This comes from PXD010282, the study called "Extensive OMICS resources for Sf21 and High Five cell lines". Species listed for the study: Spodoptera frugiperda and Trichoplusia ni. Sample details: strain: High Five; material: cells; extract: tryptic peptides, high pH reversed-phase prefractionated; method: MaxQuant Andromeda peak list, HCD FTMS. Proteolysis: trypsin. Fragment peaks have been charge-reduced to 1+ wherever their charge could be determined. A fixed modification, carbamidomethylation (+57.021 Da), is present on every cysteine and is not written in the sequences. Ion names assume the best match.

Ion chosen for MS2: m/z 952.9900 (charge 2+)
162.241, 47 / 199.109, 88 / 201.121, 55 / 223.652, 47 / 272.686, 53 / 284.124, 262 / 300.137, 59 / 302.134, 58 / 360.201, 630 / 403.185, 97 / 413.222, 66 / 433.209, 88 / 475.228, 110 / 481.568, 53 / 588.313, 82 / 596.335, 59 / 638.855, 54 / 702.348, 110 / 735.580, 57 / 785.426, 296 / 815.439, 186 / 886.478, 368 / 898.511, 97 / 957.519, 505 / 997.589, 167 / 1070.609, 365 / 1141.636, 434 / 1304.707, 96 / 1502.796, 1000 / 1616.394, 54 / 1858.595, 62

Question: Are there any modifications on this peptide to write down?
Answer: Yes, this peptide has deamidation on N15.

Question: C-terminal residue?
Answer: The residue is arginine (R).

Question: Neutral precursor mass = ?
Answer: 1903.965 Da [(m/z − 1.00728) × 2].

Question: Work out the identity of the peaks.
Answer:
360.201 y3
475.228 y4
588.313 y5
702.348 y6
815.439 y7
886.478 y8
957.519 y9
1070.609 y10
1141.636 y11
1304.707 y12
1502.796 y14
302.134 b3
403.185 b4
284.124 b3-H2O
199.109 int. TP
433.209 int. PTYA

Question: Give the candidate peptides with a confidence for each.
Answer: DSVTPTYALAALNIN(deam)NAR - confident

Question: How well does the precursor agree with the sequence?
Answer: The calculated m/z comes out at 952.9893, for an error of +0.8 ppm.

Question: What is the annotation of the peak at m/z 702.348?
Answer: The ion at m/z 702.348 is y6, corresponding to the last 6 residues (NINNAR), charge 1+.

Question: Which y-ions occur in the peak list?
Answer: y3, y4, y5, y6, y7, y8, y9, y10, y11, y12 and y14.

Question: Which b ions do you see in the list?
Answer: b3 and b4.